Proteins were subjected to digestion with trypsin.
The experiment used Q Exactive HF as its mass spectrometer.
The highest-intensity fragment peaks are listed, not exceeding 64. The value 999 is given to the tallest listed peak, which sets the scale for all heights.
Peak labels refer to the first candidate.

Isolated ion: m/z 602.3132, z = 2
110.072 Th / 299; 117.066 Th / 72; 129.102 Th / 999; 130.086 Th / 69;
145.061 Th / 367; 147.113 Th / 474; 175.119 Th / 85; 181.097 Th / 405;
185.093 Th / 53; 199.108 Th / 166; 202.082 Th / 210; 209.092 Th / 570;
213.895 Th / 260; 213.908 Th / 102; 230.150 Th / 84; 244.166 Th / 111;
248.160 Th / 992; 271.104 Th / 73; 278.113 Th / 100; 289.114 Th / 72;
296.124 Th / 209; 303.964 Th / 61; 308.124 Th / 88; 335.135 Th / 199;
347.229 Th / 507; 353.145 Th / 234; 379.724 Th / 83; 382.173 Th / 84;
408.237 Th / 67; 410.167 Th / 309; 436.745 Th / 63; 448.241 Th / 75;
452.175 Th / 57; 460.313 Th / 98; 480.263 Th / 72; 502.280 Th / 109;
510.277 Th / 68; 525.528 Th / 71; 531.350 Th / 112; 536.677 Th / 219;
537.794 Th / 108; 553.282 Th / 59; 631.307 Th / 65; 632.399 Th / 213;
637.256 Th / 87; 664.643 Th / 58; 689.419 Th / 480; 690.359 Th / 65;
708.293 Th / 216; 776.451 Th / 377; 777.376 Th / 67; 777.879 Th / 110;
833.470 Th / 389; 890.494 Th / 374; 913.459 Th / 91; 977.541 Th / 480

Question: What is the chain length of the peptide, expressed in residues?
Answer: Peptide length = 13 residues.

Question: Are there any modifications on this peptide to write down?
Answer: No, nothing to report.

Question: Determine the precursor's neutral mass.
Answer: Subtract 1.00728 from the m/z and multiply the result by 2: 1202.612 Da.

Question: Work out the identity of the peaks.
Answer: 129.102 is y1-H2O, 248.160 is y2, 209.092 is b2-H2O, 347.229 is y3, 689.419 is y7, 147.113 is y1, 833.470 is y9, 776.451 is y8, 890.494 is y10, 145.061 is int(SG), 410.167 is b5-H2O, 353.145 is b4-H2O, 632.399 is y6, 202.082 is int(SGG), 296.124 is b3-H2O, 199.108 is a2, 531.350 is y5, 537.794 is y12++, 460.313 is y4, 230.150 is y2-H2O, 379.724 is y8-H2O++, 117.066 is int(SG-CO), 480.263 is y11-H2O++, 289.114 is int(SGGS), 130.086 is y1-NH3, 408.237 is y9-H2O++, 436.745 is y10-H2O++, 185.093 is int(PS)

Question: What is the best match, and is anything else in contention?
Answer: EPSGGSGTALVTK
Estimated confidence: confident, 99%

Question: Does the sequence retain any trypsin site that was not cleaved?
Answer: Count: 0.